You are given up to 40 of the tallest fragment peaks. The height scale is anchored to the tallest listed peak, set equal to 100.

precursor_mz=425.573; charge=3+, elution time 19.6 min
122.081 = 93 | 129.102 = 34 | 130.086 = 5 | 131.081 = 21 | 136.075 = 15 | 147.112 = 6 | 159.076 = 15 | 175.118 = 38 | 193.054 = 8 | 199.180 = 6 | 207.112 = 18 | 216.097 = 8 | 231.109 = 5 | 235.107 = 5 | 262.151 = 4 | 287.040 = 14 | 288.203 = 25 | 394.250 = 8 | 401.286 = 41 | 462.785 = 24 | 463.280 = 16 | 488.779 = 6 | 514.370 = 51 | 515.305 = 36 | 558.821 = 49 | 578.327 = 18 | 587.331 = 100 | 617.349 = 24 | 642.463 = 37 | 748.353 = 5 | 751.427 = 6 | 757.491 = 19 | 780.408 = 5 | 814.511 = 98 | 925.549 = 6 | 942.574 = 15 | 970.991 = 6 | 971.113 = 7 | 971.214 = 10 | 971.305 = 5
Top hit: TGSSQGDKLLIR
Probability correct: 99%
Modified residues: none
Share of listed intensity explained: 68%
Bond coverage: 11 of 11
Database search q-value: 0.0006
Protein's organism: Spironucleus salmonicida
Precursor neutral mass: 1273.697 Da
Assignments: 175.118 (y(1)) | 288.203 (y(2)) | 401.286 (y(3)) | 514.370 (y(4)) | 642.463 (y(5)) | 757.491 (y(6)) | 814.511 (y(7)) | 942.574 (y(8)) | 515.305 (y(9)(2+)) | 558.821 (y(10)(2+)) | 587.331 (y(11)(2+)) | 159.076 (b(2)) | 925.549 (y(8)-NH3) | 462.785 (y(8)-H2O(2+)) | 463.280 (y(8)-NH3(2+)) | 578.327 (y(11)-H2O(2+)) | 131.081 (a(2)) | 216.097 (internal SQ)

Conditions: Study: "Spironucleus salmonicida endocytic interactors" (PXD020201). Species sampled: Spironucleus salmonicida. Cleaved with trypsin. Instrument of acquisition: Orbitrap Fusion Lumos.